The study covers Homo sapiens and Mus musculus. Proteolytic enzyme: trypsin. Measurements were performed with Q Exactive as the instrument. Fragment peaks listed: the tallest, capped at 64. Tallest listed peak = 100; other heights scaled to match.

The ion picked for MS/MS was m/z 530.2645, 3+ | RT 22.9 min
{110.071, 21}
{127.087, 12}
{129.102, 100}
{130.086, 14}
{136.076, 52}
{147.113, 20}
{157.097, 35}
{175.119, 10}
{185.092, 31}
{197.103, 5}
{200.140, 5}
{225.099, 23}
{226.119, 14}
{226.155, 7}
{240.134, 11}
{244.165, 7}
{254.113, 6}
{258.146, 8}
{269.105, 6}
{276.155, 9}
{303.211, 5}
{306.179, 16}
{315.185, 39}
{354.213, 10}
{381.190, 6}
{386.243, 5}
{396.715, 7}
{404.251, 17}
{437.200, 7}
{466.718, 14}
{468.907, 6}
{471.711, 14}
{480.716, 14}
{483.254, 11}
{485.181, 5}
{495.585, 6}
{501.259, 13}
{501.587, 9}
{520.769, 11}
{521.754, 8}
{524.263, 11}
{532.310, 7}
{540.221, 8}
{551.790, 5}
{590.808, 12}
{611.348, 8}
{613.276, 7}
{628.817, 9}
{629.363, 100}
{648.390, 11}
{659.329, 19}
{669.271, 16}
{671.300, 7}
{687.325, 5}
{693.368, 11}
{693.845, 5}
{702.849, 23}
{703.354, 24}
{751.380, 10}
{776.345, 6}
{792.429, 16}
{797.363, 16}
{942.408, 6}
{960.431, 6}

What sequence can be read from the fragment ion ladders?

At charge 3+, a precursor m/z of 530.2645 gives a neutral mass of 1587.772 Da.

Starting from water plus a proton (19.018), the y series reads from the C-terminus:
y1 147.113: +128.095 = K
y2 276.155: +129.042 = E
y3 404.251: +128.096 = K
y4 532.310: +128.059 = Q
y5 629.363: +97.053 = P
y6 792.429: +163.066 = Y
From: last y ion; to: whole peptide (MH+); difference: 796.35 = a gap, left open

From a start of one proton (1.007), the b ions read from the N-terminal end:
b2 185.092: +184.085 = a gap (could be P + S, in either order)
b 540.221: +355.129 = a gap, left open
b 669.271: +129.050 = E
b 797.363: +128.092 = K
b 960.431: +163.068 = Y

Partial sequence: <184.085><355.129>EKYPQKEK.

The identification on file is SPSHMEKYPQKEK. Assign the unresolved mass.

184.085 = SP (calculated 184.085)
355.129 = SHM (calculated 355.131)
Whole peptide: calculated 1587.772 Da, measured 1587.772.

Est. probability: 99%
Peaks accounted for: 147.113 = y1 +K, 276.155 = y2 +E, 404.251 = y3 +K, 532.310 = y4 +Q, 629.363 = y5 +P, 315.185 = y5²⁺, 792.429 = y6 +Y, 396.715 = y6²⁺, 590.808 = y9²⁺ +MEK, 659.329 = y10²⁺ +H, 702.849 = y11²⁺ +S, 468.907 = y11³⁺, 751.380 = y12²⁺ +P, 185.092 = b2 +SP, 540.221 = b5 +SHM, 669.271 = b6 +E, 797.363 = b7 +K, 960.431 = b8 +Y, 480.716 = b8²⁺, 129.102 = y1-H2O, 130.086 = y1-NH3, 258.146 = y2-H2O, 386.243 = y3-H2O, 611.348 = y5-H2O, 306.179 = y5-H2O²⁺, 693.845 = y11-H2O²⁺, 254.113 = b3-H2O, 942.408 = b8-H2O, 471.711 = b8-H2O²⁺, 157.097 = a2, 524.263 = precursor-H2O³⁺, 197.103 = int(SH-CO), 225.099 = int(SH), 226.119 = int(PQ), 269.105 = int(HM), 354.213 = int(PQK), 483.254 = int(PQKE), 485.181 = int(SHME), 110.071 = imm(H), 136.076 = imm(Y), 703.354 = y11²⁺ M+1